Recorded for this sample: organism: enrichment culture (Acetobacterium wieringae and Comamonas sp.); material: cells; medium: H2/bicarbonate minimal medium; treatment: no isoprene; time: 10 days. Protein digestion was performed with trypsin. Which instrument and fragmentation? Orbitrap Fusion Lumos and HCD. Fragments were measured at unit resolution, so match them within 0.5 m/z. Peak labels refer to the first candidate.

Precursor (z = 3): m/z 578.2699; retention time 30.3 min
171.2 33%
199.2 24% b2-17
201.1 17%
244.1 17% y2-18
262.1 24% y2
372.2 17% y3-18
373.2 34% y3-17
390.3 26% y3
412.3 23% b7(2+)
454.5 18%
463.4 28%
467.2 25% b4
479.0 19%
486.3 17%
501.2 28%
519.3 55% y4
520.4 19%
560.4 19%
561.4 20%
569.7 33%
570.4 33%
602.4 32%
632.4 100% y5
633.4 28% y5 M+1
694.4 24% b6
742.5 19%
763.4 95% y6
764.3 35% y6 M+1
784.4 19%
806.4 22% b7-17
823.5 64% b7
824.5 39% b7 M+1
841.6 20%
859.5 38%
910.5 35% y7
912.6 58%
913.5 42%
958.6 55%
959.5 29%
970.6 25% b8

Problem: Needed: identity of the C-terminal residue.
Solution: Residue: lysine (K).

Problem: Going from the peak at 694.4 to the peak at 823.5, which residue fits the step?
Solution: Taking the difference yields 129.1, in agreement with glutamate (E), residue mass 129.0.

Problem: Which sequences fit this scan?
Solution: NTHNINEFMIEQDK, probability 99%

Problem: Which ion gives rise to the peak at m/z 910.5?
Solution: For m/z 910.5, the assignment is y7: the last 7 residues (FMIEQDK), charge 1+.